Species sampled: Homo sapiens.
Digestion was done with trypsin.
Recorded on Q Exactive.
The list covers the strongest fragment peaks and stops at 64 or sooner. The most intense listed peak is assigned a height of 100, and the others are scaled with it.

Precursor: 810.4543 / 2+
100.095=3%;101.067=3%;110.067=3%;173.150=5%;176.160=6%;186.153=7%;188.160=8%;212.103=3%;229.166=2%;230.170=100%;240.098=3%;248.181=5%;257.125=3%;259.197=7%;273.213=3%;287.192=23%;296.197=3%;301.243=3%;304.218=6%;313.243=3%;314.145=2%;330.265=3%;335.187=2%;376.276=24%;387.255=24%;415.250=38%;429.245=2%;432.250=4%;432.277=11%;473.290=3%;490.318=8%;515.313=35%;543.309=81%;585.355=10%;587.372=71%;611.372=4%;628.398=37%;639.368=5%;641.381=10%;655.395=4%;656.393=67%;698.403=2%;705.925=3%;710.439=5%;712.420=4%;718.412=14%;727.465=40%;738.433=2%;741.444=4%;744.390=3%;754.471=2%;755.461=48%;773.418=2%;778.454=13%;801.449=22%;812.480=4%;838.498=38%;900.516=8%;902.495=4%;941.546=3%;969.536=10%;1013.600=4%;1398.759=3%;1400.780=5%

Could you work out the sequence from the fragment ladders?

The 2+ precursor at m/z 810.4543 corresponds to a neutral mass of 1618.894 Da.

Stepping through the y ions from the C-terminus, beginning from water plus a proton (19.018):
y1 376.276: +357.258 = K(+229.16)
y2 490.318: +114.042 = N
y3 587.372: +97.054 = P
y4 718.412: +131.040 = M
Gap from the last y ion to MH+: 901.49 = residues not identified by this step

b ions, from the N-terminus, starting at a proton (1.007):
b1 287.192: +286.185 = G with the terminal +229.16
b2 415.250: +128.058 = Q
b3 543.309: +128.059 = Q
b4 656.393: +113.084 = L/I
b5 755.461: +99.068 = V
b6 902.495: +147.034 = M(+15.99)

(tmt)-GQQLVM(ox)MPNK(tmt) matches; calculated mass 1618.894 Da. Caveat: nothing in these steps tells L from I.

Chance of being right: 0.99
Labelled peaks: 212.10 = internal PN, 230.17 = intact tag, 257.13 = internal QQ, 259.20 = a1, 287.19 = b1, 376.28 = y1, 387.26 = a2, 415.25 = b2, 473.29 = y2-NH3, 490.32 = y2, 515.31 = a3, 543.31 = b3, 587.37 = y3, 628.40 = a4, 639.37 = b4-NH3, 656.39 = b4, 718.41 = y4, 727.47 = a5, 738.43 = b5-NH3, 755.46 = b5, 778.45 = precursor-CH4SO²⁺, 801.45 = precursor-H2O²⁺, 838.50 = b6-CH4SO, 900.52 = y6-CH4SO, 902.50 = b6, 969.54 = b7-CH4SO, 1013.60 = y7-CH4SO